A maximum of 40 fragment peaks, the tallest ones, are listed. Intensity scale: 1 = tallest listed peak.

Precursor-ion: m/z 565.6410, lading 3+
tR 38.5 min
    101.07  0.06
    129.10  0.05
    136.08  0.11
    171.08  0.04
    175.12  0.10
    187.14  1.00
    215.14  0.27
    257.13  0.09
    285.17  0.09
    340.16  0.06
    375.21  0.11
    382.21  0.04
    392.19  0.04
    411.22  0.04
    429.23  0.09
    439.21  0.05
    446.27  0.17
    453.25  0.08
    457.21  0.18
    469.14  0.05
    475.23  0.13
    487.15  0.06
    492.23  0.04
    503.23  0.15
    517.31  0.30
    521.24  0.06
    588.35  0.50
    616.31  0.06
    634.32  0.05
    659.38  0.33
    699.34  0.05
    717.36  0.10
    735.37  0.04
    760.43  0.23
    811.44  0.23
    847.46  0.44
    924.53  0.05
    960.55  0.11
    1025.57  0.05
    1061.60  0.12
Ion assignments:
y1 +R	175.12
y4 +ATV	446.27
y5 +A	517.31
y6 +A	588.35
y7 +A	659.38
y8 +T	760.43
y9 +S	847.46
y10 +L	960.55
y11 +T	1061.60
b2 +TI	215.14
b7	634.32
b8 +T	735.37
b5-H2O	382.21
b6-H2O	453.25
b7-H2O	616.31
b8-H2O	717.36
a2	187.14
immonium Y	136.08
Shortlist:
- TIAGGAYTLSTAAAATVR (0.99)
Modified residues: none | Formula: C73H123N21O25 | Share of listed intensity explained: 70% | Bond coverage: 10 of 17 | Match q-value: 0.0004 | Measured neutral mass: 1693.901 Da | Order not fixed by the main ion series: T1-I2, A3-Y7, A15-V17

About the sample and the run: Proteolytic enzyme: trypsin.